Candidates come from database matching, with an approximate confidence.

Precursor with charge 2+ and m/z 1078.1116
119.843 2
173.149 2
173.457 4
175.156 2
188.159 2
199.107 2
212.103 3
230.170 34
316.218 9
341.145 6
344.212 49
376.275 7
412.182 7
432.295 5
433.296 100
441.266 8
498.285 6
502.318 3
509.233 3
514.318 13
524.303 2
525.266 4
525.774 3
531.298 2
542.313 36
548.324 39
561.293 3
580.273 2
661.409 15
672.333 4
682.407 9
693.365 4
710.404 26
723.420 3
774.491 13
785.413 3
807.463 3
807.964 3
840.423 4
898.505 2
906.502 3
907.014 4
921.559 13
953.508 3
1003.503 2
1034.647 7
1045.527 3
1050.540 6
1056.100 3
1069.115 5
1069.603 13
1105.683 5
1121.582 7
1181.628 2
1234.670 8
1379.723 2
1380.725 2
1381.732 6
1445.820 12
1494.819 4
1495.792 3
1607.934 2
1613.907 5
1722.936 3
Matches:
#1 [+229.1629]-NPTPAPNEALFLLN[+0.9840]GK[+229.1629], probability 0.99
Formula: C93[13C]8H161N21[15N]2O28; Monoisotopic mass: 2154.2091 Da; Precursor mass error: -0.2 ppm; Bond coverage: 13 of 15; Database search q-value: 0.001; Measured neutral mass: 2154.209 Da
What each peak is: 433.296 -> y2; 344.212 -> b1; 548.324 -> y3; 542.313 -> b3; 230.170 -> whole tag; 710.404 -> b5; 661.409 -> y4; 514.318 -> a3; 921.559 -> y6; 774.491 -> y5; 1069.603 -> parent-NH3^2; 1445.820 -> y11; 316.218 -> a1; 682.407 -> a5; 441.266 -> b2; 1234.670 -> b10; 1121.582 -> b9; 412.182 -> int. APNE; 376.275 -> y1; 1034.647 -> y7; 1050.540 -> b8; 1381.732 -> b11; 341.145 -> int. PNE; 1105.683 -> y8; 1613.907 -> y13; 1069.115 -> parent-H2O^2; 1494.819 -> b12; 525.266 -> int. PNEAL; 672.333 -> int. PNEALF; 723.420 -> y11^2; 509.233 -> int. PAPNE; 1722.936 -> b14; 212.103 -> int. PN; 807.463 -> b6; 906.502 -> y15^2; 531.298 -> y3-NH3; 580.273 -> int. PAPNEA; 199.107 -> int. PT; 524.303 -> b3-H2O

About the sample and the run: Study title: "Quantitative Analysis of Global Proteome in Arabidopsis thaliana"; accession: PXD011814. The sample was obtained from Arabidopsis thaliana. Conditions of this sample: material: seedling. Cleaved with trypsin. Instrument = Q Exactive; fragmentation = HCD.